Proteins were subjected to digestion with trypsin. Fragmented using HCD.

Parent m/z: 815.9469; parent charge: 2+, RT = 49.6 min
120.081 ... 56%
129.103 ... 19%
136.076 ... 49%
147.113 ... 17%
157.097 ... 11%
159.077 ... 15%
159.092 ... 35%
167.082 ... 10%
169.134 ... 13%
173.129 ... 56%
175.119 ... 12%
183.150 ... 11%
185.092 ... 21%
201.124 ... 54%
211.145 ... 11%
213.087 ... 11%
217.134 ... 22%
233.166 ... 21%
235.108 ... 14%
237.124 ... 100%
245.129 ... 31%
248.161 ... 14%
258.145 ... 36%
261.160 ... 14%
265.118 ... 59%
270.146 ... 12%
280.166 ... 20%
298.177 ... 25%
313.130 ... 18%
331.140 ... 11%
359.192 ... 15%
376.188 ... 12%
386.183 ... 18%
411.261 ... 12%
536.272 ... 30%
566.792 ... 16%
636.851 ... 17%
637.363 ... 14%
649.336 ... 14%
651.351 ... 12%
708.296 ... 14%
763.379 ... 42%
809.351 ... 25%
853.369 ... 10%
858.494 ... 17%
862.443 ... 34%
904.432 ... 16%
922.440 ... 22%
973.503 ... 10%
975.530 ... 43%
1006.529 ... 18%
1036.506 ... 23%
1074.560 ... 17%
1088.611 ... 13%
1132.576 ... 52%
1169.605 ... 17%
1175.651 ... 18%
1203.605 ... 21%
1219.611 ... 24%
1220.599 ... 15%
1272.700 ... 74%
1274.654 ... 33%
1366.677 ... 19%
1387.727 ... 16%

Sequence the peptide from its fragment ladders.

A precursor at m/z 815.9469 with charge 2+ means a neutral mass of 1629.879 Da.

y ions: C-terminus first, starting mass water plus a proton (19.018):
y1 147.113: +128.095 = K
y2 248.161: +101.048 = T
y 649.336: +401.175 = a gap, left open
y 763.379: +114.043 = N
y 862.443: +99.064 = V
y 975.530: +113.087 = L/I
y 1088.611: +113.081 = L/I
y 1175.651: +87.040 = S
y 1272.700: +97.049 = P
From the last y ion up to MH+: 358.19 = a gap, left open

b series read N-terminus first; origin at a proton (1.007):
b2 201.124: +200.117 = tentatively L/I + S, or T + V, order unknown
b3 258.145: +57.021 = G
b4 359.192: +101.047 = T

Putting the steps together: <200.117>GTPSLLVN<401.175>TK. This is not a full sequence. L is written for L/I.

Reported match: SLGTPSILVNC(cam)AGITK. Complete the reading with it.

Gap 200.117 -> SL (200.116)
Gap 401.175 -> C(cam)AGI (401.173)
The whole peptide comes to 1629.876 Da, against 1629.879 measured.

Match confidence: very strong, 99%
Fragment ions: 129.103 y1-H2O, 147.113 y1, 173.129 a2, 201.124 b2, 248.161 y2, 258.145 b3, 280.166 internal-PSI-H2O, 298.177 internal-PSI, 359.192 b4, 411.261 internal-PSIL, 636.851 y12++, 649.336 y6, 763.379 y7, 862.443 y8, 975.530 y9, 1088.611 y10, 1175.651 y11, 1272.700 y12
Likely interfering peptide: TYFSPLLTSEESEK [z=2] - 265.118 b2, 809.351 y7, 922.440 y8, 1132.576 y10, 1219.611 y11, 1366.677 y12